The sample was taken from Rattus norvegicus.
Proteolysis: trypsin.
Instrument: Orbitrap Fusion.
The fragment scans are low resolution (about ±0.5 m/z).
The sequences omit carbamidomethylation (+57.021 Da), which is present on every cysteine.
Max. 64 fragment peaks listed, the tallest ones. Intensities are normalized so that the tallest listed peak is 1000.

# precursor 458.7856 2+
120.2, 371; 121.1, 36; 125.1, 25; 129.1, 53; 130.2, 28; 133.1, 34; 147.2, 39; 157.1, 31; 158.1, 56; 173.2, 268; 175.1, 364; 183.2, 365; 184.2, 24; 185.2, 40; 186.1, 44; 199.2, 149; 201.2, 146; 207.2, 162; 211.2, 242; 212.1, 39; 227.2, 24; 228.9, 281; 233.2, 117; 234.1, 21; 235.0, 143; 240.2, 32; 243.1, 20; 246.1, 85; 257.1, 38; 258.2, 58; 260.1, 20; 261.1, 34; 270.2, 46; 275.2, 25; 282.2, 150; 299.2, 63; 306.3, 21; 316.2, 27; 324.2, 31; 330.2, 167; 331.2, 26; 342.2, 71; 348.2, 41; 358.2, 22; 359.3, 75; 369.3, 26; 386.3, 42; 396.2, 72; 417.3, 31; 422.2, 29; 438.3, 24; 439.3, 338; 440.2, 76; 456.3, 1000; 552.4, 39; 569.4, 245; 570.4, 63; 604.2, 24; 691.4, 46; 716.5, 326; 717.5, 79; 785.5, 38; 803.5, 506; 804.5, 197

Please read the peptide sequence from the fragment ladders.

The 2+ precursor at m/z 458.7856 corresponds to a neutral mass of 915.557 Da.

Here is the y series, read from the C-terminus and starting from water plus a proton (19.018):
y1 175.1: +156.1 = R
y2 246.1: +71.0 = A
y3 359.3: +113.2 = L/I
y4 456.3: +97.0 = P
y5 569.4: +113.1 = L/I
y6 716.5: +147.1 = F
y7 803.5: +87.0 = S
What is left from the last y ion to MH+: 113.1 = L/I

The b ions, taken from the N-terminus, build up from a proton (1.007):
b2 201.2: +200.2 = a gap that could be A + E, or L/I + S, or T + V
b3 348.2: +147.0 = F

ISFLPLAR, calculated mass 915.554 Da, is the peptide that was matched. Note that the steps do not separate L from I.

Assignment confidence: firm, 99%
Ion assignments: 120.2 [immonium F]; 157.1 [y1-H2O+]; 158.1 [y1-NH3+]; 173.2 [a2+]; 175.1 [y1+]; 183.2 [b2-H2O+]; 201.2 [b2+]; 228.9 [y4++]; 246.1 [y2+]; 330.2 [b3-H2O+]; 342.2 [y3-NH3+]; 348.2 [b3+]; 359.3 [y3+]; 438.3 [y4-H2O+]; 439.3 [y4-NH3+]; 440.2 [y4-NH3+ 13C]; 456.3 [y4+]; 552.4 [y5-NH3+]; 569.4 [y5+]; 570.4 [y5+ 13C]; 716.5 [y6+]; 717.5 [y6+ 13C]; 785.5 [y7-H2O+]; 803.5 [y7+]; 804.5 [y7+ 13C]